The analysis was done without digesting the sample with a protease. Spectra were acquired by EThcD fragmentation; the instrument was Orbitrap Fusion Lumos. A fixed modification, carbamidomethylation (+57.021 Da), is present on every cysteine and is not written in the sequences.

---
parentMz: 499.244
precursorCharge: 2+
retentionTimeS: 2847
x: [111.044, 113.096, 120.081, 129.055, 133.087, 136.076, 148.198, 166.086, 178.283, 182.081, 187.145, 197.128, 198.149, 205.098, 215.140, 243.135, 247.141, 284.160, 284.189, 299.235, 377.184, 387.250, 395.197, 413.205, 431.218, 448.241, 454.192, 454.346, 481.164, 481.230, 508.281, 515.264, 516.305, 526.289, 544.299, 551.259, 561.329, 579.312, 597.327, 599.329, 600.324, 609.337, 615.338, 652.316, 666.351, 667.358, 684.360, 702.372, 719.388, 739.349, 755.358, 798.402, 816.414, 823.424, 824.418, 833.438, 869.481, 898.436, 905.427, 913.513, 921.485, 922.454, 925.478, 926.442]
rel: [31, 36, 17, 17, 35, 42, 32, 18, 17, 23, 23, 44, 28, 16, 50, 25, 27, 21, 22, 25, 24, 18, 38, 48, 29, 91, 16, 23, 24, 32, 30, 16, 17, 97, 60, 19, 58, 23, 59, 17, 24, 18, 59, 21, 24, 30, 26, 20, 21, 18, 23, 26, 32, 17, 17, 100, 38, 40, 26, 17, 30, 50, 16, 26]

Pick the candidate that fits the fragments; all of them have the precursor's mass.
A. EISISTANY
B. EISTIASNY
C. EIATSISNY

B, that is, EISTIASNY. Count the b, y, c and z ions that match: 9 for A, 16 for B and 9 for C.

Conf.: confident
Identified fragments:
  136.076 immonium Y
  182.081 y1
  215.140 a2
  243.135 b2
  413.205 b4-H2O
  431.218 b4
  448.241 c4
  454.192 y4
  516.305 a5
  526.289 b5-H2O
  544.299 b5
  551.259 z5
  561.329 c5
  597.327 b6-H2O
  615.338 b6
  652.316 z6
  684.360 b7-H2O
  702.372 b7
  719.388 c7
  739.349 z7
  755.358 y7
  798.402 b8-H2O
  816.414 b8
  833.438 c8